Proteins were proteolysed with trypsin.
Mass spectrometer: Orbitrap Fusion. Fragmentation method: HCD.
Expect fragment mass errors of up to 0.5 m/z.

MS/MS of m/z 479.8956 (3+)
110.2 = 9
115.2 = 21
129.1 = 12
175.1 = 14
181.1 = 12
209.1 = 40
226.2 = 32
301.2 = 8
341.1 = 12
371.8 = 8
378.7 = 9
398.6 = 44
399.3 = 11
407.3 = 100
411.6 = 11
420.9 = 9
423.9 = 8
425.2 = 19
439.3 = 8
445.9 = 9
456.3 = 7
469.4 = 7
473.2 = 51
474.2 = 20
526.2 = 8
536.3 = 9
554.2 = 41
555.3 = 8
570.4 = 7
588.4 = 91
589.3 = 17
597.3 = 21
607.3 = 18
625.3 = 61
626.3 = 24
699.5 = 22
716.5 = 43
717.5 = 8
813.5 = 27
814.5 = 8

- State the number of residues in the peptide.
  Residues: 13.

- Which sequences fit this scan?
  HASEEAPQDGQLR (confidence 99%)

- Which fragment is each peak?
  175.1 = y1 | 181.1 = a2 | 209.1 = b2 | 399.3 = y3-NH3 | 407.3 = y7++ | 425.2 = b4 | 456.3 = y4-NH3 | 473.2 = y4 | 474.2 = y4 isotope | 526.2 = a5 | 536.3 = b5-H2O | 554.2 = b5 | 555.3 = b5 isotope | 570.4 = y5-H2O | 588.4 = y5 | 589.3 = y5 isotope | 607.3 = b6-H2O | 625.3 = b6 | 626.3 = b6 isotope | 716.5 = y6 | 717.5 = y6 isotope | 813.5 = y7 | 814.5 = y7 isotope

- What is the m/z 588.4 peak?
  mz=588.4; ion=y5; description=the last 5 residues (DGQLR), charge 1+

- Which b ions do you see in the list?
  b2, b4, b5 and b6.

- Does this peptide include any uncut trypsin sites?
  Missed sites: 0.